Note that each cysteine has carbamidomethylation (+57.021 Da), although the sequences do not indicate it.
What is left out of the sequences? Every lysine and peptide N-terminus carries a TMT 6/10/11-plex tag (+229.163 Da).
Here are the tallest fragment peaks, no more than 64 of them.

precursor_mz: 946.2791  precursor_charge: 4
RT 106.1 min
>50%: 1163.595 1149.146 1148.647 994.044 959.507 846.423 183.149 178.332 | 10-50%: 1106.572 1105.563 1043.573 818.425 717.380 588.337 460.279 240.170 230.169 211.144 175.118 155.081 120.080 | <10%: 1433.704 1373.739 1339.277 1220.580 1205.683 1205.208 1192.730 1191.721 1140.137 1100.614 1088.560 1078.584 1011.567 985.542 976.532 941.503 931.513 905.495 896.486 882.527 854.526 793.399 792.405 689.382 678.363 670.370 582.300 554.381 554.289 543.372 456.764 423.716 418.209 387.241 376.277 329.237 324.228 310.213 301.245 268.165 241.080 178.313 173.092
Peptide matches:
1. VMQEEIFGPILPIVPVKNVDEAINFINER - almost certain
Share of listed intensity explained: 85%
Backbone bonds with an ion: 21 of 28
Observed mass: 3781.087 Da
Peak identities: 120.080 -> imm F, 155.081 -> internal GP, 175.118 -> y1, 183.149 -> internal PI-CO, 211.144 -> internal PI, 230.169 -> whole tag, 268.165 -> internal GPI, 301.245 -> a1, 310.213 -> internal PIV, 324.228 -> internal PIL, 329.237 -> b1, 418.209 -> y3, 460.279 -> b2, 588.337 -> b3, 678.363 -> y5, 689.382 -> a4, 717.380 -> b4, 792.405 -> y6, 818.425 -> a5, 846.423 -> b5, 882.527 -> internal PVKNVD, 905.495 -> y7, 931.513 -> a6, 941.503 -> b6-H2O, 959.507 -> b6, 976.532 -> y8, 985.542 -> y15-NH3^2+, 994.044 -> y15^2+, 1043.573 -> y16^2+, 1078.584 -> a7, 1088.560 -> b7-H2O, 1105.563 -> y9, 1106.572 -> b7, 1140.137 -> y18-NH3^2+, 1148.647 -> y18^2+, 1149.146 -> y18^2+ M+1, 1163.595 -> b8, 1205.208 -> y19^2+, 1220.580 -> y10, 1339.277 -> b20^2+, 1373.739 -> b10, 1433.704 -> y12

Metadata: The analysed material came from Homo sapiens. The sample: material: cultured cells. Digestion: trypsin. Data were collected with HCD fragmentation on Orbitrap Fusion Lumos.